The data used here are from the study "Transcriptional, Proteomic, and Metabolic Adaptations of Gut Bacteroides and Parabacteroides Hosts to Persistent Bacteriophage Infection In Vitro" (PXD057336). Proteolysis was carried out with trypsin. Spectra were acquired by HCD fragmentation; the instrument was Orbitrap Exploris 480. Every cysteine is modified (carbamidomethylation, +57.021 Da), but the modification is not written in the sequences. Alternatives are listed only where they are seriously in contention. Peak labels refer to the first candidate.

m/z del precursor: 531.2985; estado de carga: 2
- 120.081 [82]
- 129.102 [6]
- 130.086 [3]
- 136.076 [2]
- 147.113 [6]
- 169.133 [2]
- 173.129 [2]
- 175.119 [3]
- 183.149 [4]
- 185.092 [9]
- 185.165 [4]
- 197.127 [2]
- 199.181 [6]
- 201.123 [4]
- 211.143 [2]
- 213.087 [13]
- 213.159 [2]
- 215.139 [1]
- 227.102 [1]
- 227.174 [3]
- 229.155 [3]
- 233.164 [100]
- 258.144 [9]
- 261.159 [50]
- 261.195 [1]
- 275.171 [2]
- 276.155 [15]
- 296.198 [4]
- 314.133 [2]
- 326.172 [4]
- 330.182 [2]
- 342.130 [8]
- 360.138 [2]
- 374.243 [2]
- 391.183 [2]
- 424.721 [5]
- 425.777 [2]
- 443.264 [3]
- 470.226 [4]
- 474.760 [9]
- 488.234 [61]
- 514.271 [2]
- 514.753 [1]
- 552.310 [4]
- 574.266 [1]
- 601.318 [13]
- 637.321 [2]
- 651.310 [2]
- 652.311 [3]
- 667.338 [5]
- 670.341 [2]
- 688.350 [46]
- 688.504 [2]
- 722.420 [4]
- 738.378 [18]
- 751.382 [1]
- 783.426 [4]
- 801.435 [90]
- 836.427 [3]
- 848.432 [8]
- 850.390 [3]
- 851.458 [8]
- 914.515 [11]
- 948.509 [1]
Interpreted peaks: 233.164 a2 | 801.435 y7 | 120.081 imm F | 488.234 y4 | 261.159 b2 | 688.350 y6 | 276.155 y2 | 213.087 int(PD) | 601.318 y5 | 914.515 y8 | 185.092 int(PD-CO) | 258.144 y2-H2O | 342.130 int(PDE) | 147.113 y1 | 199.181 int(LL-CO) | 129.102 y1-H2O | 201.123 int(LS) | 470.226 y4-H2O | 783.426 y7-H2O | 183.149 int(LP-CO) | 326.172 int(LPD) | 130.086 y1-NH3 | 227.174 int(LL) | 443.264 b4-H2O | 374.243 b3 | 391.183 y3 | 670.341 y6-H2O | 211.143 int(LP) | 173.129 int(LS-CO)
Candidates:
* FLLSLPDEK | 99%
PTMs: none
Calculated mass: 1060.5805 Da
Mass error: +1.9 ppm
Explained intensity: 83%
Precursor neutral mass: 1060.582 Da